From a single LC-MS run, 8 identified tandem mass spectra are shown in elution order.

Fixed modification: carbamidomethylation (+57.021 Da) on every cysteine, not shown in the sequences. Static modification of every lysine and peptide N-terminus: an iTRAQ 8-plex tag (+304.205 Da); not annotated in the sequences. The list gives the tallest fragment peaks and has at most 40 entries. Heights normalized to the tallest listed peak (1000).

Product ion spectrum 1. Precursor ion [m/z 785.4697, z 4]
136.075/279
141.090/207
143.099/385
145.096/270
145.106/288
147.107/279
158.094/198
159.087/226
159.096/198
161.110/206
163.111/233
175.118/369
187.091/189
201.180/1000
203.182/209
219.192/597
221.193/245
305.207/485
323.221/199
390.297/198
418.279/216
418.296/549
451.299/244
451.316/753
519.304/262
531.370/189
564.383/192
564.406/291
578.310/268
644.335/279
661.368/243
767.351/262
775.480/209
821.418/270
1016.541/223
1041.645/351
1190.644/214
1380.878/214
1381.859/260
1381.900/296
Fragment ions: y(1) = 175.118; b(4) = 1381.900; y(6) = 644.335; imm. Y = 136.075; b(18)-H2O 2+ = 1381.859; y(10) = 1016.541; b(6) 2+ = 775.480; y(1)-NH3 = 158.094
Match: KKPDPAIYLLAASTLGVEPSR
Match probability: 0.90
Backbone bonds with an ion: 5 of 20
Precursor neutral mass: 3137.850 Da

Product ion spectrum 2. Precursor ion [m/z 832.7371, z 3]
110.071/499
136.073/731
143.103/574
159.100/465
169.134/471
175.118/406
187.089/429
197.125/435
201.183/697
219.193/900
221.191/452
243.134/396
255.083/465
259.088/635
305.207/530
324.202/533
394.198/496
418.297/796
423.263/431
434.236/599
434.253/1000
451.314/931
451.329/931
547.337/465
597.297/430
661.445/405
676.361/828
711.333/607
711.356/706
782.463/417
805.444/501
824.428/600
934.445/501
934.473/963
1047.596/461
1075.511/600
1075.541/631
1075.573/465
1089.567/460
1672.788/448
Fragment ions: b(1) = 434.253; b(5) = 934.473; imm. Y = 136.073; y(10) = 1075.541; y(6) = 711.333; y(7) = 824.428; imm. H = 110.071; b(2) = 547.337; b(12) = 1672.788; y(5) = 597.297; y(1) = 175.118
Match: ELEEEIENMGGHLNAYTSR
Match probability: 0.90
Backbone bonds with an ion: 8 of 18
Precursor neutral mass: 2495.189 Da

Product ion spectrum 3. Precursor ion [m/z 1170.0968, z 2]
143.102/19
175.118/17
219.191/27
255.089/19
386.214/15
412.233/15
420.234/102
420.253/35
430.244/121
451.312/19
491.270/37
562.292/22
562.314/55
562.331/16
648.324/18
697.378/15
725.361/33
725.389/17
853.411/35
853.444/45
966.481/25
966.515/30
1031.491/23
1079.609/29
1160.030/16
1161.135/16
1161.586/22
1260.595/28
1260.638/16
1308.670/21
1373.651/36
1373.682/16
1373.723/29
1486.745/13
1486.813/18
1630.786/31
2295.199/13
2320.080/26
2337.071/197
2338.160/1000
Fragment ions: y(4) = 430.244; b(1) = 420.234; b(3) = 562.314; b(5) = 853.444; b(2) = 491.270; b(6) = 966.515; b(7) = 1079.609; y(11) = 1260.595; parent-NH3 2+ = 1161.586; b(9) = 1308.670; b(4) = 725.389; y(1) = 175.118; y(12) = 1373.682; y(4)-H2O = 412.233; a(4) = 697.378; y(13) = 1486.745
Match: DAAYQIINDELMLDGTPR
Match probability: 0.99
Backbone bonds with an ion: 10 of 17
Precursor neutral mass: 2338.179 Da

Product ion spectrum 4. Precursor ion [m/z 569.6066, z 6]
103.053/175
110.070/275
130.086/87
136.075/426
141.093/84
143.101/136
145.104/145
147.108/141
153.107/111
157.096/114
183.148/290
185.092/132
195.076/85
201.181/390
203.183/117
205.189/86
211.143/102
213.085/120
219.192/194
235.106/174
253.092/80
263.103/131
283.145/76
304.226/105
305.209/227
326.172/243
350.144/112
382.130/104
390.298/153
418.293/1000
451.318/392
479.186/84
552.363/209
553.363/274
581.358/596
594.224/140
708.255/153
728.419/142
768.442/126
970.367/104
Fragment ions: b(1) = 418.293; b(2) = 581.358; imm. Y = 136.075; y(1) = 451.318; internal PL-CO = 183.148; imm. H = 110.070; a(2) = 553.363; internal DPL = 326.172; whole tag = 305.209; y(2) = 552.363; internal FD-CO = 235.106; a(1) = 390.298; internal PDHEDN = 708.255; b(3) = 728.419; internal DP-CO = 185.092; internal FD = 263.103; y(4) = 768.442; internal DP = 213.085; internal PDH = 350.144; internal PL = 211.143; internal PDHE = 479.186; internal DH = 253.092
Match: LYFQTMDPDHEDNFDFDPLDTTK
Match probability: 0.90
Backbone bonds with an ion: 6 of 22
Source protein: Catalase (Ahy_A08g037744, A0A445BRP0)
Species: Arachis hypogaea
Precursor neutral mass: 3411.596 Da

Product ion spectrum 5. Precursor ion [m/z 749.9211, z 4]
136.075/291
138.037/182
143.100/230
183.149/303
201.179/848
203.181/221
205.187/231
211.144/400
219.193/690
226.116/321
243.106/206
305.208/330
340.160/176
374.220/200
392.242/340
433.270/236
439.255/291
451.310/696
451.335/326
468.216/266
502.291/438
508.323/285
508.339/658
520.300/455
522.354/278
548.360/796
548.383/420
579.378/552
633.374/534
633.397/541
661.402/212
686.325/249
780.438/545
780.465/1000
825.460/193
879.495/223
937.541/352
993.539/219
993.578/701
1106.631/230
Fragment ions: b(5) = 780.465; b(7) = 993.578; y(1) = 451.310; y(2) = 508.339; y(3) = 579.378; b(4) = 633.397; b(3) = 520.300; b(3)-H2O = 502.291; internal PLID = 439.255; internal PQNQ = 468.216; internal PQNQAF = 686.325; b(2) = 433.270; b(8) = 1106.631; y(16)-H2O 2+ = 993.539; internal PQN = 340.160
Match: GASLFVNLPQNQAFPLIDSTAGK
Match probability: 0.90
Backbone bonds with an ion: 9 of 22
Source protein: Subtilisin-like protease (Ahy_A04g017849, A0A445DC80)
Species: Arachis hypogaea
Precursor neutral mass: 2995.655 Da

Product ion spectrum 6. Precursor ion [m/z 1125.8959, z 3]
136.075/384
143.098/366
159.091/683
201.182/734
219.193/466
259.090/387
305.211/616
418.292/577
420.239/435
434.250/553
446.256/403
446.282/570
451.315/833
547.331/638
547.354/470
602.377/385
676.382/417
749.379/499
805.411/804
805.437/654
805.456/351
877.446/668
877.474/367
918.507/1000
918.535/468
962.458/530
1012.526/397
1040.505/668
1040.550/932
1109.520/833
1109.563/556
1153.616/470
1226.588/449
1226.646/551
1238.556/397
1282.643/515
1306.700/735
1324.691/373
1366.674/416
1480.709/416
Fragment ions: b(5) = 918.507; y(1) = 451.315; b(9)-H2O = 1306.700; imm. W = 159.091; b(4) = 805.437; b(2) = 547.331; whole tag = 305.211; b(1) = 434.250; b(3) = 676.382; imm. Y = 136.075; b(9) = 1324.691
Match: ELEELFSTAPESPWTGAPYEDAAEK
Match probability: 0.90
Backbone bonds with an ion: 7 of 24
Precursor neutral mass: 3374.666 Da

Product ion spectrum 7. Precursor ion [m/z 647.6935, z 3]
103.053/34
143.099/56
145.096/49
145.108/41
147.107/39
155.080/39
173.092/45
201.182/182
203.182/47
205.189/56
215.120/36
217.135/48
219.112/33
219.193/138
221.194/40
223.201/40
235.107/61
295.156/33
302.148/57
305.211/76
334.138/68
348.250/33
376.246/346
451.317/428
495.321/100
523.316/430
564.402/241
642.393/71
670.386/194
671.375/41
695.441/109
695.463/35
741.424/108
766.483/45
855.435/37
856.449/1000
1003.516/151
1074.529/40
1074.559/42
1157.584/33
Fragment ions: b(5) = 856.449; b(2) = 523.316; y(1) = 451.317; b(1) = 376.246; y(2) = 564.402; b(3) = 670.386; b(6) = 1003.516; y(3) = 695.441; b(4) = 741.424; a(2) = 495.321; whole tag = 305.211; a(3) = 642.393; internal FAD = 334.138; internal AT-CO = 145.096; y(4) = 766.483; internal AT = 173.092; b(7) = 1074.559; internal AT-H2O = 155.080; internal FA = 219.112; b(8)-H2O = 1157.584
Match: AFFADFATAMIK
Match probability: 0.99
Backbone bonds with an ion: 11 of 11
Precursor neutral mass: 1940.059 Da

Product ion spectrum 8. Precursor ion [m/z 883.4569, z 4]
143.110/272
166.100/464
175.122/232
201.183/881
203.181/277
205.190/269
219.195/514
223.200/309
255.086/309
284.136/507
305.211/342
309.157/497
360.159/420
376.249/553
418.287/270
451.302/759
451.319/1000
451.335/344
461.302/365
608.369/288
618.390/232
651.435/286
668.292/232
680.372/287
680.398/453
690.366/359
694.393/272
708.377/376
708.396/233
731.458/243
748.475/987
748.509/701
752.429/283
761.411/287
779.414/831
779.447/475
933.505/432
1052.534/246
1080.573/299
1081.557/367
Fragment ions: y(1) = 451.319; y(4) = 748.475; b(6) = 779.414; b(1) = 376.249; internal PPN = 309.157; b(8) = 933.505; b(5) = 708.377; b(5)-H2O = 690.366; whole tag = 305.211; b(9) = 1080.573; b(6)-H2O = 761.411; y(3) = 651.435; y(4)-NH3 = 731.458
Match: ATSGSAPGFPPNPFDFSAMSGLLNDPSIK
Match probability: 0.90
Backbone bonds with an ion: 8 of 28
Precursor neutral mass: 3529.798 Da

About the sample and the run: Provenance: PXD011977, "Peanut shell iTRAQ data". Taxon: Arachis hypogaea. Enzyme: trypsin. Which instrument? TripleTOF 5600.